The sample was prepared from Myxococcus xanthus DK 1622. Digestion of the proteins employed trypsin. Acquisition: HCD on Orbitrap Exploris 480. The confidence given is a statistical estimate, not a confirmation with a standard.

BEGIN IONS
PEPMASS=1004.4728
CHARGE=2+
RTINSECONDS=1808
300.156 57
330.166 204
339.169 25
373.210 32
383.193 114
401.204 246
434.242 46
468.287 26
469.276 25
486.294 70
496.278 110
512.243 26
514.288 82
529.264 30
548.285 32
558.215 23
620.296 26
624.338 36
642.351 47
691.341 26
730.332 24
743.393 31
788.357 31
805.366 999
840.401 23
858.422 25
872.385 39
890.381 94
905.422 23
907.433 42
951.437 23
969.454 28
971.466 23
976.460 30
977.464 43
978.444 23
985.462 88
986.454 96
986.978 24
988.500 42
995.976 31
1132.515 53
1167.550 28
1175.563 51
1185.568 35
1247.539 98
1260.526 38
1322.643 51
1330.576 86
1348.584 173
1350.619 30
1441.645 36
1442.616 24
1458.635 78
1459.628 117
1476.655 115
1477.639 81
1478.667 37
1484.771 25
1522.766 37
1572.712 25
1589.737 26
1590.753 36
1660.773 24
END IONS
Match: EQVESLFAQADGLAEGESK [90%]
Modified residues: none
Monoisotopic mass: 2006.9433 Da
Precursor mass error: -6.1 ppm
Intensity explained: 6%
Neutral mass: 2006.931 Da
Order not shown by the fragments: E1-E4, S5-L6, A8-Q9, D11-L13, A14-K19
Peak annotations: y6 = 620.296, y9 +DGL = 905.422, y10 +A = 976.460, y12 +AQ = 1175.563, y13 +F = 1322.643, y15 +SL = 1522.766, b3-H2O = 339.169, p-NH3^2+ = 995.976